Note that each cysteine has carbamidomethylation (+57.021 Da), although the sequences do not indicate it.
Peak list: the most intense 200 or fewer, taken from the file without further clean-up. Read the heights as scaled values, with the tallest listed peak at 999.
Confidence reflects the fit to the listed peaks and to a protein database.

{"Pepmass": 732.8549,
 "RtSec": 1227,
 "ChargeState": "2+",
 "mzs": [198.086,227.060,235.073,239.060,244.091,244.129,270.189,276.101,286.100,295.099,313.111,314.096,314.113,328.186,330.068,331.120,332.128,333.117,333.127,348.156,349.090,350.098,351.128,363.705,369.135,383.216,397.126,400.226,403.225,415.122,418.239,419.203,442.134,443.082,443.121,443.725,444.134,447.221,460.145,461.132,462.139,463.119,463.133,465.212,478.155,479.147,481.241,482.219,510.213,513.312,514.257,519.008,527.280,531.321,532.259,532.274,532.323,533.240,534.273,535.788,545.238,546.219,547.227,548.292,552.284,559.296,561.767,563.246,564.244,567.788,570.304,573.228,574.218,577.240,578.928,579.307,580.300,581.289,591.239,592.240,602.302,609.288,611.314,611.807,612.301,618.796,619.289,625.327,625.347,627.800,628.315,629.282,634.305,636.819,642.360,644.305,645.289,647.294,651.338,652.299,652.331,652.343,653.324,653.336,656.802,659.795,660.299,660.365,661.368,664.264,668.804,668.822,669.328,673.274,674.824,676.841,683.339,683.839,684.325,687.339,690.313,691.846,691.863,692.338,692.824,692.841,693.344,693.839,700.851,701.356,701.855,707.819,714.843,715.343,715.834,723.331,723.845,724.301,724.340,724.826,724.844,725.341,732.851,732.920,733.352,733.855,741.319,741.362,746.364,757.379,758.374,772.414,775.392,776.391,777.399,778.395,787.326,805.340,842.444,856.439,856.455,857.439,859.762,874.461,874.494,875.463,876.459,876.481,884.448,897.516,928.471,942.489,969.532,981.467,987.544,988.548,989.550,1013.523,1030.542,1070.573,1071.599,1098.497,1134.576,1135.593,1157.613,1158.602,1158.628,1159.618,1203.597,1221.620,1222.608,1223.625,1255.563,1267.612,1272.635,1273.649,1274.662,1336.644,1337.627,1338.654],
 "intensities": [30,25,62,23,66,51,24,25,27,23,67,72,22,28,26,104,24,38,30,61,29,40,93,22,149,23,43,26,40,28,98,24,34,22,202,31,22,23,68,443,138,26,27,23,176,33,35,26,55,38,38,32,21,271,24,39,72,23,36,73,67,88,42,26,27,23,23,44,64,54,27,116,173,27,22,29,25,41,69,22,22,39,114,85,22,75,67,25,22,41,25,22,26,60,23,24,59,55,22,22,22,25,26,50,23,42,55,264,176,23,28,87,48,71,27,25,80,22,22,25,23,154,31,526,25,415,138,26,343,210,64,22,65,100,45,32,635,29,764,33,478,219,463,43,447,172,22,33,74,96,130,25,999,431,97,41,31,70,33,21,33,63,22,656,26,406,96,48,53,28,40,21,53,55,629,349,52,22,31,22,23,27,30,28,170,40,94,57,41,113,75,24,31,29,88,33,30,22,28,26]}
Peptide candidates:
* QDSM(ox)LVDELRDK (99%)
Modifications: oxidation on M4
Molecular formula: C59H101N17O24S
Calculated monoisotopic mass: 1463.6926 Da
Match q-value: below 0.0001
Source protein: Eosinophil peroxidase (Epx, P49290)
Organism: Mus musculus
Measured neutral mass: 1463.695 Da
Marked peaks: 235.073 int(SM(ox)), 244.091 b2, 244.129 y2-18, 270.189 int(LR), 313.111 b3-18, 314.096 b3-17, 314.113 b3-18 iso1, 328.186 int(LVD), 331.120 b3, 348.156 int(SM(ox)L), 350.098 int(DSM(ox)), 400.226 y3-18, 418.239 y3, 460.145 b4-18, 461.132 b4-17, 462.139 b4-17 iso1, 478.155 b4, 513.312 y4-18, 514.257 int(DELR), 531.321 y4, 532.323 y4 iso1, 563.246 a5, 567.788 y9(2+), 573.228 b5-18, 574.218 b5-17, 579.307 y10-64(2+), 591.239 b5, 592.240 b5 iso1, 602.302 y10-18(2+), 611.314 y10(2+), 636.819 y11-64(2+), 642.360 y5-18, 659.795 b11(2+), 660.299 y11-17(2+), 660.365 y5, 661.368 y5 iso1, 668.822 y11(2+), 669.328 y11(2+) iso1, 673.274 b6-17, 690.313 b6, 700.851 precursor-64(2+), 701.356 precursor-64(2+) iso1, 701.855 precursor-64(2+) iso2, 723.845 precursor-18(2+), 724.340 precursor-17(2+), 724.844 precursor-17(2+) iso1, 725.341 precursor-17(2+) iso2, 732.851 precursor(2+), 733.352 precursor(2+) iso1, 733.855 precursor(2+) iso2, 757.379 y6-18, 758.374 y6-17, 775.392 y6, 776.391 y6 iso1, 777.399 y6 iso2, 778.395 y6 iso3, 787.326 b7-18, 805.340 b7, 856.455 y7-18, 857.439 y7-17, 874.461 y7, 875.463 y7 iso1, 876.459 y7 iso2, 969.532 y8-18, 987.544 y8, 988.548 y8 iso1, 989.550 y8 iso2, 1070.573 y9-64, 1134.576 y9, 1157.613 y10-64, 1203.597 y10-18, 1221.620 y10, 1272.635 y11-64, 1273.649 y11-64 iso1, 1274.662 y11-64 iso2, 1336.644 y11

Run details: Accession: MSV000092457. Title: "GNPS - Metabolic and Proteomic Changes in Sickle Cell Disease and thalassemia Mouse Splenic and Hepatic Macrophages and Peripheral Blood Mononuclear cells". Taxon: Mus musculus. Sample details: material: spleen macrophages; health: beta-thalassemia; genotype: Hbbth3/+ (heterozygous beta1/beta2 globin deletion). Protein cleavage by trypsin. What were the spectra measured on? timsTOF Pro 2.